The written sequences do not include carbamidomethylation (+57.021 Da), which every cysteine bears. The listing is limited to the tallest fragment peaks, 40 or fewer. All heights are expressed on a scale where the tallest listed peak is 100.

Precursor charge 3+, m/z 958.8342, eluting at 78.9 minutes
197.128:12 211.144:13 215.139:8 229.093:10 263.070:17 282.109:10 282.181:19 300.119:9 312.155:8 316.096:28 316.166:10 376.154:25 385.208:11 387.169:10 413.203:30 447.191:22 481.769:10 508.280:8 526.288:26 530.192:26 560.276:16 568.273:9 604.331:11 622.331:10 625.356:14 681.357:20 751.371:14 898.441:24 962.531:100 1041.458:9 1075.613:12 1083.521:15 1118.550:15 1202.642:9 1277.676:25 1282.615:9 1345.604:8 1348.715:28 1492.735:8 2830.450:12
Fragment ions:
y8	962.53
b4	413.20
y12	1348.72
b5	526.29
y11	1277.68
y5	681.36
int. IPA	282.18
b6	625.36
int. PL	211.14
y9	1075.61
a4	385.21
b3-H2O	282.11
y8++	481.77
int. GNG	229.09
y4	568.27
b3	300.12
b5-H2O	508.28
First choice: DSPLIVGLGNGENFIASDIPAILEYTR
Match probability: 0.90
Formula: C129H204N32O42
Monoisotopic mass: 2873.4811 Da
Mass error: -0.1 ppm
Backbone bonds with an ion: 10 of 26
Taxon: Acetivibrio thermocellus
Residues the ladder does not order: D1-P3, G7-I15, S17-D18, P20-I22, E24-R27

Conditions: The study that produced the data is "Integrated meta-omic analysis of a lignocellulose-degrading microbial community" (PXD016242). Sample conditions: organism: SEM1b microbial consortium (Ruminiclostridium thermocellum, Coprothermobacter proteolyticus, Methanothermobacter thermautotrophicus and others); material: cells from culture; medium: spruce cellulose medium; time: 23 h. Protein digestion was performed with trypsin. The spectra come from Q Exactive, and fragmentation was by HCD.